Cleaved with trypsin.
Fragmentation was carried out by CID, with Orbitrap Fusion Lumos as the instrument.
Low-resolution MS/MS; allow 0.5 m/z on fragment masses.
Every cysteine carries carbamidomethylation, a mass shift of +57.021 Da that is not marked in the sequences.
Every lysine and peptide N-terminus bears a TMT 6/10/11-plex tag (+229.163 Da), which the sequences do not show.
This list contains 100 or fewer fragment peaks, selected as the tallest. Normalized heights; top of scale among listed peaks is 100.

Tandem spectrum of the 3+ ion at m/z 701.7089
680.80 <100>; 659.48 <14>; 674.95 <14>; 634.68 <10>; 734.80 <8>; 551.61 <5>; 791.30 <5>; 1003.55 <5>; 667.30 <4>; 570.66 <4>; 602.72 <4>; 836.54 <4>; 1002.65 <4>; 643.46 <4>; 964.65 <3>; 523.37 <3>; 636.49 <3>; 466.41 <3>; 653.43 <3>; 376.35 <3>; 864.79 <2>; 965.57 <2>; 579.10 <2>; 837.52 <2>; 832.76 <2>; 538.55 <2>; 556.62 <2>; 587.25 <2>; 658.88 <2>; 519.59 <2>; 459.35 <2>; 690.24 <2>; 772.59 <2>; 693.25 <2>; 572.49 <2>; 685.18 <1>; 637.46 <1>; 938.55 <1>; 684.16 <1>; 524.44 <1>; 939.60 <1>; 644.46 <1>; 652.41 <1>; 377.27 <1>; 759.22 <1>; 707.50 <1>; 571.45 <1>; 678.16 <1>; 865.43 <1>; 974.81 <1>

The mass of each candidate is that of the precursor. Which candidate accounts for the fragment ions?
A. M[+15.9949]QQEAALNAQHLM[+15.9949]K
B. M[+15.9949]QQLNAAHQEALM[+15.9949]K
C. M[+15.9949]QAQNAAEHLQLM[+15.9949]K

B, peptide M[+15.9949]QQLNAAHQEALM[+15.9949]K. b and y ions with a match: 7 for A, 15 for B and 9 for C.

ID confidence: 99%
Assignments: y1+ at 376.35, y2+ at 523.37, y3+ at 636.49, y5+ at 836.54, y6+ at 964.65, y7++ at 551.61, b7+ at 1002.65, b9++ at 634.68, y2+ M+1 at 524.44, y3+ M+1 at 637.46, y5+ M+1 at 837.52, y6+ M+1 at 965.57